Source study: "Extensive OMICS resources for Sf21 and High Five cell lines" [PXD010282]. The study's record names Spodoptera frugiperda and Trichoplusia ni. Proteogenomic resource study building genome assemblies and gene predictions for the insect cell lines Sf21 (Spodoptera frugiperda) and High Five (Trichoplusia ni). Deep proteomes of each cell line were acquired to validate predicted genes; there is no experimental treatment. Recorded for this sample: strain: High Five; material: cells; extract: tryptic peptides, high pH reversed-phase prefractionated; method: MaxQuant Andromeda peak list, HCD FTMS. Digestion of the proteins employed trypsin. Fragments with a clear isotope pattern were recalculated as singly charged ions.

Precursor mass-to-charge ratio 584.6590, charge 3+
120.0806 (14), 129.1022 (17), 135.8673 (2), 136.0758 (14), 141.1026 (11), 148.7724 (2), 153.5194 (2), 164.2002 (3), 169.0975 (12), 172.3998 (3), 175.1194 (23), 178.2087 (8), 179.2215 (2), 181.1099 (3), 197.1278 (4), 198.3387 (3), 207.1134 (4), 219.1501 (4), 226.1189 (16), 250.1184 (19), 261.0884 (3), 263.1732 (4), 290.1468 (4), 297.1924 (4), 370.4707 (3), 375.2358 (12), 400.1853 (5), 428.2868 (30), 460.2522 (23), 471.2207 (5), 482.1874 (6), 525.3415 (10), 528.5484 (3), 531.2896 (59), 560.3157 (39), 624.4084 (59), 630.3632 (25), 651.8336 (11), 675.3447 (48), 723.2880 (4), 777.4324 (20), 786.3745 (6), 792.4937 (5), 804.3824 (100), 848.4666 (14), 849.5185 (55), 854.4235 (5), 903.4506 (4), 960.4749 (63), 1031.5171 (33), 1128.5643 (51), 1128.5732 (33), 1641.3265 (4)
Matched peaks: 141.1026 = int(PA-CO) | 169.0975 = int(PA) | 175.1194 = y1 | 197.1278 = int(VP) | 226.1189 = int(PAG) | 263.1732 = b5++ | 375.2358 = y3 | 428.2868 = b4 | 525.3415 = b5 | 560.3157 = y5 | 624.4084 = b6 | 675.3447 = y6 | 786.3745 = y7-H2O | 792.4937 = b8 | 804.3824 = y7 | 849.5185 = b9 | 903.4506 = y8 | 960.4749 = y9 | 1031.5171 = y10 | 1128.5643 = y11
Match: KVTVPVPAGVEDGQTVR - 99%
Elemental formula: C76H130N22O25 | Theoretical neutral mass: 1750.9577 Da | Intensity explained: 64% | Bonds covered: 11 of 16 | From protein: DnaJ homolog l(2)tid, mitochondrial (LOC113499809, A0A7E5W676) | Location: 298-314 | Species: Trichoplusia ni | Neutral mass: 1750.955 Da | Order not fixed by the main ion series: K1-V4, G13-Q14, T15-V16